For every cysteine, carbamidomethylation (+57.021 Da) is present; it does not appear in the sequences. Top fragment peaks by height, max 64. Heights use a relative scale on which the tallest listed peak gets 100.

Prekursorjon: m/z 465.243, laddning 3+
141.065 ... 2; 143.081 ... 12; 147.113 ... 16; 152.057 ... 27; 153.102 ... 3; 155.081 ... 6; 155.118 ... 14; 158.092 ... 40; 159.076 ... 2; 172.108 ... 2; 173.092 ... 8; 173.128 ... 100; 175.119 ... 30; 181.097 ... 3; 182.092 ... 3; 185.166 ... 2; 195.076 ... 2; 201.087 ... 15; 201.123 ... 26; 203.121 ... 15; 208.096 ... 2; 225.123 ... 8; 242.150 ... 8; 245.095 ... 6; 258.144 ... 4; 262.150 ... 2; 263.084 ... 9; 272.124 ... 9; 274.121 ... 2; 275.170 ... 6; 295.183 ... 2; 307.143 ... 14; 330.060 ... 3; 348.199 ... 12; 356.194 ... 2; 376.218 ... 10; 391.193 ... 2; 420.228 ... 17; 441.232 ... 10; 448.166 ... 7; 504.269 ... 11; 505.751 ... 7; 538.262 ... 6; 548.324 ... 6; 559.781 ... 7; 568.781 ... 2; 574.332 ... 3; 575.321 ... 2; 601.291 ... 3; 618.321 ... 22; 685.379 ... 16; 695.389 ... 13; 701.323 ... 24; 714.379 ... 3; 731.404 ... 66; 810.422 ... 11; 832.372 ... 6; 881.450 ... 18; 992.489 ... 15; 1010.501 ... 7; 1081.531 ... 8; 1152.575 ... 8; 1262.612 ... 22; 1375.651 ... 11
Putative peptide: IQAAEADFKLCK
Match probability: 99%
PTMs: only the fixed ones | Bond coverage: 10 of 11
Peaks accounted for:
* 147.113 = y1
* 225.123 = b2-NH3
* 242.150 = b2
* 272.124 = internal AAE
* 307.143 = y2
* 348.199 = y5^2
* 420.228 = y3
* 441.232 = y7^2
* 505.751 = y8^2
* 548.324 = y4
* 695.389 = y5
* 810.422 = y6
* 881.450 = y7
* 992.489 = y8-H2O
* 1010.501 = y8
* 1081.531 = y9
* 1152.575 = y10
* 1262.612 = y11-H2O

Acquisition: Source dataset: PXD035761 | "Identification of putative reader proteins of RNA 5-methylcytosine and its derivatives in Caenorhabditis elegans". The specimen is from Caenorhabditis elegans. Proteins were digested with trypsin. Spectra were acquired on Q Exactive. Fragment peaks have been charge-reduced to 1+ wherever their charge could be determined.